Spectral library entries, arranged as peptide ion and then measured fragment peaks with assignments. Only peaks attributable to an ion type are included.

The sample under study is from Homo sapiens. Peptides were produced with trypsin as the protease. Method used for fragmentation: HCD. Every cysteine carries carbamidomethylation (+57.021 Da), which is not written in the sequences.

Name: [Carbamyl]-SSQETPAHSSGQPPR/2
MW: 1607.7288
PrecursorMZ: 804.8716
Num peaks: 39
131.05 5 b(1)
175.12 9 y(1)
200.07 3 b(2)-18
216.10 8 internal-SQ
258.11 8 internal-QE
272.17 3 y(2)
306.16 3 internal-PAH
328.13 6 b(3)-18
329.11 7 b(3)-17
345.14 10 internal-SQE
346.14 8 b(3)
352.20 10 y(3)-17
359.16 5 internal-QET
369.22 28 y(3)
424.21 4 y(8)-18^2
433.22 17 y(8)^2
458.15 4 b(4)-17
468.74 4 y(9)^2
475.18 14 b(4)
508.26 5 y(10)-18^2
517.26 21 y(10)^2
554.30 8 y(5)
558.22 3 b(5)-18
567.79 11 y(11)^2
576.23 3 b(5)
641.34 13 y(6)
728.37 36 y(7)
730.85 3 y(14)-18^2
739.85 4 y(14)^2
740.35 4 y(14)^2 isotope
796.36 4 precursor-17^2
865.43 23 y(8)
936.47 10 y(9)
1016.50 4 y(10)-17
1033.52 100 y(10)
1134.57 17 y(11)
1223.50 3 b(12)-17
1240.52 3 b(12)
1263.61 12 y(12)
How sure: 0.99

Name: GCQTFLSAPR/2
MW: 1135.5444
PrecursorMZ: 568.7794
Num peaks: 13
120.08 49 Imm-F
133.04 11 Imm-C(cam)
175.12 41 y(1)
190.06 30 a(2)
218.06 52 b(2)
255.15 51 y(2)-17
272.17 48 y(2)
326.19 10 y(3)-17
343.21 33 y(3)
346.12 16 b(3)
429.16 7 b(4)-18
430.24 100 y(4)
451.25 15 y(8)-18^2
How sure: 0.99